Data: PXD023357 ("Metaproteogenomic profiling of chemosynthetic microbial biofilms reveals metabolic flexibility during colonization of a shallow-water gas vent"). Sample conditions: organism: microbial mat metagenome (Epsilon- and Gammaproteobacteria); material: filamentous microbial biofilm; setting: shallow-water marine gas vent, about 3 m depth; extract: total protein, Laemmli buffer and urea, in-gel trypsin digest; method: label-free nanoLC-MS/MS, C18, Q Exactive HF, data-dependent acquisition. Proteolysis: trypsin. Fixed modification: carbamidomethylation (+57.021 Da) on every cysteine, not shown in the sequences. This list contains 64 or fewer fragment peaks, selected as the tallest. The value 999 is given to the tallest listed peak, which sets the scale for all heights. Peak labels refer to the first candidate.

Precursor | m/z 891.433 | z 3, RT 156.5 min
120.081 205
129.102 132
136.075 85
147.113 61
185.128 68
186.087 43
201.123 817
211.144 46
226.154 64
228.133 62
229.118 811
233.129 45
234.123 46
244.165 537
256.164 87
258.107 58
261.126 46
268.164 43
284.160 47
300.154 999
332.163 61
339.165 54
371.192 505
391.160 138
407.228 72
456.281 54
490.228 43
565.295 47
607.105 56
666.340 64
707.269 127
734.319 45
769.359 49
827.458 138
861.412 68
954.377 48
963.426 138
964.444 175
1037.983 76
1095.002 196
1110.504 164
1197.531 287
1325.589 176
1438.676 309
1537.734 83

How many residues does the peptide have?
Length: 24 residues.

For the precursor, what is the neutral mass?
2671.277 Da, which is the difference m/z − 1.00728 multiplied by 3.

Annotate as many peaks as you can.
147.113 y1 +K, 244.165 y2 +P, 407.228 y3 +Y, 565.295 y5 +SA, 666.340 y6 +T, 963.426 y8 +CH, 1110.504 y9 +F, 1197.531 y10 +S, 1325.589 y11 +Q, 1438.676 y12 +L, 1537.734 y13 +V, 964.444 y17^2+, 1037.983 y18^2+ +F, 1095.002 y19^2+ +N, 229.118 b2 +DL, 300.154 b3 +A, 371.192 b4 +A, 129.102 y1-H2O, 226.154 y2-H2O, 201.123 a2, 185.128 int LA, 228.133 int LN, 256.164 int LAA, 391.160 int FGAD, 120.081 F immonium, 136.075 Y immonium

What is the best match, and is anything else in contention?
* DLAALNFGADFVLQSFCHTSAYPK 99%

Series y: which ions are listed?
y1, y2, y3, y5, y6, y8, y9, y10, y11, y12, y13, y17, y18 and y19.

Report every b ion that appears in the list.
b2, b3 and b4.